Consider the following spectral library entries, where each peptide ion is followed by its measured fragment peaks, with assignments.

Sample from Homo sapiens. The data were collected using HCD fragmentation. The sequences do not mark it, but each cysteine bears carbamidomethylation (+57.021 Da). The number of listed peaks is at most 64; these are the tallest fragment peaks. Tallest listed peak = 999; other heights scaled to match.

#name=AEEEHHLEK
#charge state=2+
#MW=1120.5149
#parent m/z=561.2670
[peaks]
x=110.072 y=308 [immonium H]
x=120.082 y=207
x=129.103 y=833 [y(1)-18]
x=130.087 y=426 [y(1)-17]
x=147.114 y=510 [y(1)]
x=155.082 y=424
x=173.093 y=999 [a(2)]
x=201.088 y=719 [b(2)]
x=201.124 y=179
x=222.125 y=62
x=223.157 y=69 [int(HL-28)]
x=229.119 y=382
x=235.120 y=161
x=240.136 y=191
x=241.083 y=129 [int(EE-18)]
x=251.151 y=357 [int(HL)]
x=258.146 y=443 [y(2)-18]
x=259.094 y=117 [int(EE)]
x=275.128 y=283 [int(HH)]
x=276.157 y=225 [y(2)]
x=300.156 y=288
x=324.146 y=174
x=330.130 y=107 [b(3)]
x=352.990 y=67
x=362.184 y=157 [int(HLE-18)]
x=370.200 y=189
x=370.998 y=66
x=378.143 y=146 [int(EEH-18)]
x=380.193 y=134 [int(HLE)]
x=386.157 y=115 [int(EHH-18)]
x=388.211 y=66 [int(HHL)]
x=389.241 y=312 [y(3)]
x=396.152 y=130 [int(EEH)]
x=404.169 y=70 [int(EHH)]
x=447.273 y=137
x=452.223 y=212 [y(7)-18^2+]
x=487.210 y=112
x=507.186 y=113
x=515.203 y=186
x=516.741 y=286 [y(8)-18^2+]
x=517.249 y=212
x=526.303 y=562 [y(4)]
x=533.213 y=185 [int(EEHH)]
x=568.246 y=163
x=596.234 y=181 [b(5)]
x=628.290 y=186
x=644.253 y=65
x=645.351 y=99 [y(5)-18]
x=646.293 y=296
x=663.360 y=453 [y(5)]
x=696.327 y=63
x=705.296 y=235 [a(6)]
x=725.431 y=630
x=733.289 y=488 [b(6)]
x=734.305 y=130
x=757.334 y=246
x=774.381 y=194
x=775.340 y=305
x=792.403 y=195 [y(6)]
x=818.374 y=64
x=846.379 y=273 [b(7)]
x=903.439 y=233 [y(7)-18]
x=921.443 y=481 [y(7)]
x=975.418 y=250 [b(8)]
END
Match confidence: 99%

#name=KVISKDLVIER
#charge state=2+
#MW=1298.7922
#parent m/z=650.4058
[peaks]
x=101.108 y=81 [a(1)]
x=110.072 y=20
x=120.081 y=53
x=129.102 y=999
x=130.086 y=29
x=136.076 y=21
x=143.118 y=20
x=147.113 y=51
x=159.114 y=26
x=171.113 y=56
x=173.128 y=20 [int(IS-28)]
x=175.119 y=181 [y(1)]
x=183.149 y=92
x=185.166 y=66 [int(VI-28)]
x=197.164 y=165
x=200.176 y=16 [a(2)]
x=201.123 y=16 [int(IS)]
x=210.161 y=52 [b(2)-18]
x=211.144 y=69 [b(2)-17]
x=213.161 y=19 [int(VI)]
x=215.139 y=21
x=216.136 y=52 [int(SK)]
x=228.170 y=128 [b(2)]
x=242.188 y=16
x=248.160 y=26
x=275.049 y=20
x=304.161 y=27 [y(2)]
x=313.259 y=47 [a(3)]
x=323.244 y=94 [b(3)-18]
x=341.255 y=141 [b(3)]
x=393.214 y=16
x=417.248 y=62 [y(3)]
x=428.291 y=49 [b(4)]
x=436.763 y=75 [y(7)^2+]
x=458.280 y=75
x=480.281 y=104 [y(8)^2+]
x=516.315 y=64 [y(4)]
x=535.343 y=70
x=536.823 y=284 [y(9)^2+]
x=539.822 y=126
x=542.830 y=24
x=543.325 y=17
x=554.682 y=19
x=556.384 y=66 [b(5)]
x=586.355 y=168 [y(10)^2+]
x=587.369 y=25
x=592.350 y=50
x=629.396 y=230 [y(5)]
x=641.400 y=92 [p-18^2+]
x=641.890 y=118 [p-17^2+]
x=642.400 y=98
x=671.404 y=24 [b(6)]
x=744.424 y=365 [y(6)]
x=871.396 y=16
x=872.522 y=218 [y(7)]
x=884.558 y=18
x=915.562 y=19
x=941.549 y=25 [y(8)-18]
x=942.540 y=22 [y(8)-17]
x=959.552 y=780 [y(8)]
x=1055.612 y=22 [y(9)-17]
x=1072.636 y=781 [y(9)]
x=1125.680 y=21 [b(10)]
x=1171.708 y=192 [y(10)]
END
Match confidence: 99%

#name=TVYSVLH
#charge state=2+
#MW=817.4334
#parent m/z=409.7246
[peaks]
x=110.072 y=48 [immonium H]
x=120.081 y=22
x=128.107 y=27
x=129.103 y=29
x=136.076 y=67 [immonium Y]
x=143.118 y=23
x=155.118 y=14
x=156.077 y=302 [y(1)]
x=171.113 y=14
x=173.129 y=999 [a(2)]
x=201.124 y=284 [b(2)]
x=251.103 y=13 [int(YS)]
x=251.150 y=16 [y(2)-18]
x=269.161 y=131 [y(2)]
x=309.666 y=22 [y(5)^2+]
x=332.161 y=69 [int(VYS-18)]
x=350.171 y=53 [int(VYS)]
x=368.229 y=34 [y(3)]
x=435.262 y=20
x=448.214 y=15
x=455.262 y=96 [y(4)]
x=463.256 y=21 [int(YSVL)]
x=466.235 y=11
x=482.238 y=10
x=485.744 y=12
x=486.239 y=14
x=491.304 y=17
x=494.747 y=25
x=526.821 y=28
x=572.321 y=11
x=576.354 y=11
x=589.309 y=28
x=600.315 y=43 [y(5)-18]
x=618.325 y=553 [y(5)]
x=661.406 y=21
x=717.398 y=14 [y(6)]
x=800.373 y=10
x=818.385 y=15
END
Match confidence: 99%

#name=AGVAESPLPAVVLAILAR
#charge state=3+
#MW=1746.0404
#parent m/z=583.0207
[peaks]
x=100.040 y=73
x=101.060 y=103
x=101.071 y=117 [a(2)]
x=102.055 y=239 [immonium E]
x=110.071 y=346
x=115.087 y=135
x=120.081 y=503
x=123.117 y=67
x=128.082 y=85
x=129.066 y=97 [b(2)]
x=129.102 y=999 [int(GV-28)]
x=129.111 y=98
x=130.086 y=261
x=136.075 y=239
x=140.143 y=103
x=141.102 y=238 [int(PA-28)]
x=143.117 y=85 [int(VA-28)]
x=147.112 y=85
x=157.097 y=84 [int(GV)]
x=157.133 y=107 [int(LA-28)]
x=158.093 y=240 [y(1)-17]
x=169.097 y=334 [int(PA)]
x=171.113 y=78 [int(VA)]
x=173.092 y=103
x=173.128 y=115
x=175.118 y=740 [y(1)]
x=183.076 y=212
x=183.112 y=94
x=183.149 y=232 [int(PL-28)]
x=185.091 y=93 [int(SP)]
x=185.128 y=128 [int(LA)]
x=185.165 y=239 [int(VL-28)]
x=197.129 y=97
x=198.057 y=64
x=199.181 y=66
x=200.102 y=89
x=201.123 y=262
x=211.144 y=110 [int(PL)]
x=213.159 y=109 [int(VL)]
x=215.137 y=79
x=226.118 y=64
x=228.134 y=320 [b(3)]
x=240.133 y=98
x=246.155 y=217 [y(2)]
x=268.165 y=350 [int(PAV)]
x=299.172 y=122 [b(4)]
x=342.214 y=117 [y(3)-17]
x=357.987 y=66
x=359.240 y=246 [y(3)]
x=472.323 y=520 [y(4)]
x=543.361 y=777 [y(5)]
x=548.349 y=103
x=601.330 y=76
x=656.443 y=807 [y(6)]
x=679.396 y=92
x=682.384 y=85
x=725.380 y=97 [b(8)]
x=755.509 y=600 [y(7)]
x=854.577 y=215 [y(8)]
x=893.473 y=98 [b(10)]
x=894.475 y=110 [b(10) M+1]
x=925.615 y=76 [y(9)]
x=992.547 y=118 [b(11)]
x=1022.673 y=399 [y(10)]
END
Match confidence: 99%